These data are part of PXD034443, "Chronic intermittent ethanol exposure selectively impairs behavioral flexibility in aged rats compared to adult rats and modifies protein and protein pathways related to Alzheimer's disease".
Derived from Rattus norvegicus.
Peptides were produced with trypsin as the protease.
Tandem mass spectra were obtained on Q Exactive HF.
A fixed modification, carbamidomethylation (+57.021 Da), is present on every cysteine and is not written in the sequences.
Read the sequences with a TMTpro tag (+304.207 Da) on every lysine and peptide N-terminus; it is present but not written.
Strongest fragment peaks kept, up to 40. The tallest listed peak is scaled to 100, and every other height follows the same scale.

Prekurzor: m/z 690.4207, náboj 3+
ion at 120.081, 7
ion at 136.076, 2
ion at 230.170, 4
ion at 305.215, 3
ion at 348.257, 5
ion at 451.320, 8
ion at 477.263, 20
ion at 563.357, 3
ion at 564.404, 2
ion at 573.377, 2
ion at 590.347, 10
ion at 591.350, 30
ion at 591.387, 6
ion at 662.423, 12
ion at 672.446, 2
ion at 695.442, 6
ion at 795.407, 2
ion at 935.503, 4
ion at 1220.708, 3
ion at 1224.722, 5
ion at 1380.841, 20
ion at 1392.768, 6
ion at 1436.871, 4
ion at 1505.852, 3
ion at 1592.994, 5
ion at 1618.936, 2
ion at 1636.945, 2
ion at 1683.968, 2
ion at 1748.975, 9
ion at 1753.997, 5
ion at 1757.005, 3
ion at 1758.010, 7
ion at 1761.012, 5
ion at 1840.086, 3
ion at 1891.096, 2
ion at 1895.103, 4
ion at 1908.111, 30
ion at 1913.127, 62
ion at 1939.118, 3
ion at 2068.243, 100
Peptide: GDLVPSGVVLELLK with a sodium ion in place of a proton (+21.982 Da); the site is not settled - weak
Ion assignments:
451.320 → y1+
564.404 → y2+
1380.841 → y10+
1592.994 → y12+
477.263 → b2+
590.347 → b3+
1392.768 → b11+
1505.852 → b12+
1618.936 → b13+
305.215 → cleaved tag